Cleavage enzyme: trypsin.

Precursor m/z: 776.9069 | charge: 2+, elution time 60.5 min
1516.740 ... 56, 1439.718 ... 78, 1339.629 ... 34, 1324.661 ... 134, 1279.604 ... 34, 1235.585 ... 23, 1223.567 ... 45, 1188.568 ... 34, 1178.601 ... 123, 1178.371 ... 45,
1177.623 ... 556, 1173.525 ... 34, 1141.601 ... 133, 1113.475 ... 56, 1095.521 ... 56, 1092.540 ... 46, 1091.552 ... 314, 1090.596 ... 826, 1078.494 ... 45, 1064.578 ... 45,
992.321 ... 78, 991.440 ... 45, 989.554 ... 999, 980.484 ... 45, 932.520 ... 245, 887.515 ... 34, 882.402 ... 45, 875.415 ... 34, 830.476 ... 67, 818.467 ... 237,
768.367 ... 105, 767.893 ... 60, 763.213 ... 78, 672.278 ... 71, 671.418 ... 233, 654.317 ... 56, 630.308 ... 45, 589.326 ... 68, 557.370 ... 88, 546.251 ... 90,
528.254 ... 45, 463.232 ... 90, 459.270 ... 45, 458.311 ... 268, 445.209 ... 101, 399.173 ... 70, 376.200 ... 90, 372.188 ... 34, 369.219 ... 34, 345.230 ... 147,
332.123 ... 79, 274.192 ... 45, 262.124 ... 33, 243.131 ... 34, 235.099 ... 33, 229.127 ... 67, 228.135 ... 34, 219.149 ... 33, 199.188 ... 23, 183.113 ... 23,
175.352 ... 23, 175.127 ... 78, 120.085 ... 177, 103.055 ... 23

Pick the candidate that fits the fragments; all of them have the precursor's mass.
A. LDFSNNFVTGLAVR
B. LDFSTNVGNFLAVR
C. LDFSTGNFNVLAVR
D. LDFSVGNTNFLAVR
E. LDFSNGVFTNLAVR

C; LDFSTGNFNVLAVR.

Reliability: 99%
Identified fragments: 274.192 -> y2 | 345.230 -> y3 | 445.209 -> b4-H2O | 458.311 -> y4 | 546.251 -> b5-H2O | 557.370 -> y5 | 589.326 -> y11(2+) | 671.418 -> y6 | 767.893 -> precursor-H2O(2+) | 882.402 -> b8 | 932.520 -> y8 | 989.554 -> y9 | 1078.494 -> b10-NH3 | 1090.596 -> y10 | 1095.521 -> b10 | 1177.623 -> y11 | 1439.718 -> y13